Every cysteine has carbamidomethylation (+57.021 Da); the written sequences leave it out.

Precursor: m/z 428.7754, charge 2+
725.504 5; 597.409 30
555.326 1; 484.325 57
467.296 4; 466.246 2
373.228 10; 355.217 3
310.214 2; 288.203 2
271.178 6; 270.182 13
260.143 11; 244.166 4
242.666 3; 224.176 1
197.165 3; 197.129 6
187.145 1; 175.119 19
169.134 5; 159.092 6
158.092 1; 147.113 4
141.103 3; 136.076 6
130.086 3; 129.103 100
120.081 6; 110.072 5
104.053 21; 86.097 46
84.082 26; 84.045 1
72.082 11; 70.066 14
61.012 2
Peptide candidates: {"MKLPVIR": "near certain, 99%"}
Modified residues: none; Molecular formula: C39H73N11O8S; Calculated mass: 855.5364 Da; Cleavages seen: 5 of 6; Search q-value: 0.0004; Precursor neutral mass: 855.536 Da; Residues the ladder does not order: P4-V5
Peak annotations: y1 = 175.119; y2 = 288.203; y4 = 484.325; y4++ = 242.666; y5 = 597.409; y6 = 725.504; b2 = 260.143; b3 = 373.228; y1-NH3 = 158.092; y2-NH3 = 271.178; y4-NH3 = 467.296; b3-H2O = 355.217; internal PV-CO = 169.134; internal PV = 197.129; internal LPV = 310.214; immonium P = 70.066; immonium V = 72.082; immonium K-NH3 = 84.082; immonium L/I = 86.097; immonium M = 104.053

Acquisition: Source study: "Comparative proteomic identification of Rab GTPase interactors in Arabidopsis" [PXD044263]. The sample was taken from Arabidopsis thaliana. Recorded for this sample: strain: Col-0; material: roots; treatment: naphthyl acetic acid; dose: 5 µM; time: 3 days after treatment (17 days growth); medium: 0.3x Murashige and Skoog, 1% sucrose, liquid; extract: anti-GFP co-immunoprecipitation of crosslinked microsomes. Proteins were cut into peptides with trypsin. Instrument of acquisition: Q Exactive.